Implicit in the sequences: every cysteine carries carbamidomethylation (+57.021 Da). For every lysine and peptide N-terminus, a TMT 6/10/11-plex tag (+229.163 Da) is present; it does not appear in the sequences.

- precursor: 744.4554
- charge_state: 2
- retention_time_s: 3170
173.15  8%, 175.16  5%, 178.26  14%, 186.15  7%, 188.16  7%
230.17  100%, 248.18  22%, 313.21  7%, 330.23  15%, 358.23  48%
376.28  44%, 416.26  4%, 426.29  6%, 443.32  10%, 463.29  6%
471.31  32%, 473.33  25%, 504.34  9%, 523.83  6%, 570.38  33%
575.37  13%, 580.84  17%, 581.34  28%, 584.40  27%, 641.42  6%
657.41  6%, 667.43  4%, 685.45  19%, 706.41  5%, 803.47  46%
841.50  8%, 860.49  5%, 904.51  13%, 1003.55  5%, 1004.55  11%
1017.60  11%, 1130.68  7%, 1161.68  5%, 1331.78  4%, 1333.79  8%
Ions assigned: 230.17 = intact tag, 330.23 = a1, 358.23 = b1, 376.28 = y1, 443.32 = a2, 471.31 = b2, 504.34 = y2, 575.37 = y3, 584.40 = b3, 667.43 = b4-H2O, 685.45 = b4, 706.41 = y4, 803.47 = y5, 904.51 = y6, 1017.60 = y7, 1130.68 = y8
Proposed peptide: QILTPMAQK (near certain)
Modifications: only the fixed ones
Mass error: +1.0 ppm
Explained intensity: 61%
Bonds covered: 8 of 8
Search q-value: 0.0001
Neutral mass: 1486.896 Da
Order not shown by the fragments: none

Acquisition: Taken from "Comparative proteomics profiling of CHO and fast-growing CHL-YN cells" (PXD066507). The specimen is from Cricetulus griseus. Recorded for this sample: tmt channels: CHO-K1-IgG cells, CHL-YN-IgG cells, lung tissue (triplicates); fraction: 24. Cleaved with trypsin. Fragmentation: HCD; instrument: Orbitrap Fusion Lumos.